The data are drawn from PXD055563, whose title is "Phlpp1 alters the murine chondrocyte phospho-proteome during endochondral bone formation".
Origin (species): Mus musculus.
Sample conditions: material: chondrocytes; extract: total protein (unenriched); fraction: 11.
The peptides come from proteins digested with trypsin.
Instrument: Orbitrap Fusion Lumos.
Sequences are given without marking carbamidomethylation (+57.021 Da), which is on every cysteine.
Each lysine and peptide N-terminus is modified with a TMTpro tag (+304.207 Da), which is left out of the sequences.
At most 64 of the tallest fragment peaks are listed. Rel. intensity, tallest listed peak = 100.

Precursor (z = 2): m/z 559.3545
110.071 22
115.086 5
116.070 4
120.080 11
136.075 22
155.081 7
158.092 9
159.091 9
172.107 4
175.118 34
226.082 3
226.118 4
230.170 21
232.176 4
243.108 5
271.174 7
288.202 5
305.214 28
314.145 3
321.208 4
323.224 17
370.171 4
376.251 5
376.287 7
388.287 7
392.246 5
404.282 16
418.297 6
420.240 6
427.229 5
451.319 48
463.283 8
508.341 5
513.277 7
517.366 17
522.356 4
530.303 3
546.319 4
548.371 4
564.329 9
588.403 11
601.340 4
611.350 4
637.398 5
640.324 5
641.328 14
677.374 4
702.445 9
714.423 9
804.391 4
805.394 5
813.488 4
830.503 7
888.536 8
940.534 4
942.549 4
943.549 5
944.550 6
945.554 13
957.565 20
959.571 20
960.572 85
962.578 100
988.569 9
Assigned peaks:
m/z 158.092: y1-NH3
m/z 175.118: y1
m/z 271.174: y2-NH3
m/z 288.202: y2
m/z 305.214: intact tag
m/z 376.287: a1
m/z 404.282: b1
m/z 513.277: y4-NH3
m/z 517.366: b2
m/z 530.303: y4
m/z 588.403: b3
m/z 601.340: y5
m/z 702.445: b4
m/z 714.423: y6
m/z 830.503: b5
Top candidate: VLANQLR
Assignment confidence: 0.99
PTMs: only the fixed ones | Theoretical neutral mass: 1116.6940 Da | Precursor error: +0.4 ppm | Explained intensity: 23% | Bond coverage: 6 of 6 | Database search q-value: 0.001 | Source protein: human endogenous retrovirus K endopeptidase (gag, Q61213) | Protein positions: 148-154 | Protein's organism: Mus musculus | Observed mass: 1116.694 Da